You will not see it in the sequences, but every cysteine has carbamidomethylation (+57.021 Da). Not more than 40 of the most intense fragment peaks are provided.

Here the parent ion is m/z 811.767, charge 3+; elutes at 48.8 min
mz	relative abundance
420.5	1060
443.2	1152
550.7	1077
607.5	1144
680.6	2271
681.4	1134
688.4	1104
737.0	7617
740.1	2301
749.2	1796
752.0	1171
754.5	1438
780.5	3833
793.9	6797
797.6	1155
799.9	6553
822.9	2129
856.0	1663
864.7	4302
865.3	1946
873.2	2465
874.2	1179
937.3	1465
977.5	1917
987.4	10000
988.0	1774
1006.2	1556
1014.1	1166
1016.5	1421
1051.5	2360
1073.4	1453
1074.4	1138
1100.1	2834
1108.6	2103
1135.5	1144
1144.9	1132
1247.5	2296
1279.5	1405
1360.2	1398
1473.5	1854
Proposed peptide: TASYGPFVNPNVLLSSVNLQNAK - 90%
Chemical formula: C109H173N29O34 | Theoretical neutral mass: 2432.2700 Da | Bond coverage: 10 of 22 | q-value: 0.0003 | Source protein: Uncharacterized protein (Amuc_1599, B2ULN2) | Position in protein: 458-480 | Species: Akkermansia muciniphila | Order not shown by the fragments: T1-Y4, P6-N9, P10-V12, S16-L19, A22-K23
Ion assignments:
- b13++, 680.6
- b14++, 737.0
- y14++, 749.2
- b15++, 780.5
- b17-H2O++, 864.7
- y8, 873.2
- y8 isotope, 874.2
- b9, 937.3
- y18++, 977.5
- b19++, 987.4
- y19++, 1006.2
- b20++, 1051.5
- y10, 1073.4
- y10 isotope, 1074.4
- b21++, 1108.6
- b12, 1247.5
- b14, 1473.5

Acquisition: Sampled organism(s): Akkermansia muciniphila ATCC BAA-835. The study asks whether Akkermansia muciniphila can grow on human milk and degrade human milk oligosaccharides using its mucin-degrading enzymes. Label-free proteomics compared cells grown in basal medium with purified mucin (15 h) against cells grown with 10% human milk (48 h), with 4 biological replicates each and each gel lane cut into three slices. Experimental condition: strain: Muc T (ATCC BAA-835); material: cells; genotype: wild type; medium: basal medium with 0.5% purified mucin; time: 15 h. The protein sample was treated with trypsin for digestion. How were the spectra acquired? On LTQ Orbitrap, using CID. The fragment scans are low resolution (about ±0.5 m/z).